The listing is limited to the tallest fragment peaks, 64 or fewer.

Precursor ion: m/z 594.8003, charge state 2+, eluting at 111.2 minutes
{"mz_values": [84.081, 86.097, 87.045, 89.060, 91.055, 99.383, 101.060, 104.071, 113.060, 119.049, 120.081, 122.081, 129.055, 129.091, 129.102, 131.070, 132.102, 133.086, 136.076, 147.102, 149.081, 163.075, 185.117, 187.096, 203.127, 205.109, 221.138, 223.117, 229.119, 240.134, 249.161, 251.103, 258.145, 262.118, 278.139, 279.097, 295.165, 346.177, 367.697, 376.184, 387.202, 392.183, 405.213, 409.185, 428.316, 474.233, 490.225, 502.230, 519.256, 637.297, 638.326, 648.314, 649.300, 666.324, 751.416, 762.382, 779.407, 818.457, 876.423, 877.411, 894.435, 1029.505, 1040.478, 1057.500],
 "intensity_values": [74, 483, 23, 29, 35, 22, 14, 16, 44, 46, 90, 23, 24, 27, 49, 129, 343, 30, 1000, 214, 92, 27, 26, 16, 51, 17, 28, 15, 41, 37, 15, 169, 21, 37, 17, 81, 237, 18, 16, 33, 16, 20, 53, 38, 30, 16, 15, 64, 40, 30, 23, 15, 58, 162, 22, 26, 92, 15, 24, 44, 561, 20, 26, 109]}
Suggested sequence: KEFNFLDYL [high]
Theoretical neutral mass: 1187.5863 Da | Precursor error: -0.2 ppm | Share of listed intensity explained: 78% | Bonds covered: 7 of 8 | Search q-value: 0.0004 | Organism: Homo sapiens | Precursor neutral mass: 1187.586 Da
Fragment matches:
* 84.081 = imm(K-NH3)
* 86.097 = imm(L/I)
* 120.081 = imm(F)
* 132.102 = y1
* 136.076 = imm(Y)
* 229.119 = internal LD
* 240.134 = b2-H2O
* 251.103 = internal DY-CO
* 258.145 = b2
* 262.118 = internal FN
* 279.097 = internal DY
* 295.165 = y2
* 376.184 = internal FLD
* 387.202 = b3-H2O
* 392.183 = y3-H2O
* 405.213 = b3
* 409.185 = internal FNF
* 502.230 = b4-NH3
* 519.256 = b4
* 638.326 = a5
* 648.314 = b5-H2O
* 649.300 = b5-NH3
* 666.324 = b5
* 751.416 = a6
* 762.382 = b6-NH3
* 779.407 = b6
* 876.423 = b7-H2O
* 877.411 = b7-NH3
* 894.435 = b7
* 1029.505 = a8
* 1040.478 = b8-NH3
* 1057.500 = b8

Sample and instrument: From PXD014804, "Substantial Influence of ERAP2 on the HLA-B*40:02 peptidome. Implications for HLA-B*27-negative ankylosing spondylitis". The sample comes from Homo sapiens. Sample details: strain: HMy2.C1R transfected with HLA-B*40:02; material: B lymphoblastoid cells; extract: HLA class I-bound peptides (W6/32 immunoaffinity, acid elution). Protease digestion: not performed. Instrument: Q Exactive (fragmentation by HCD).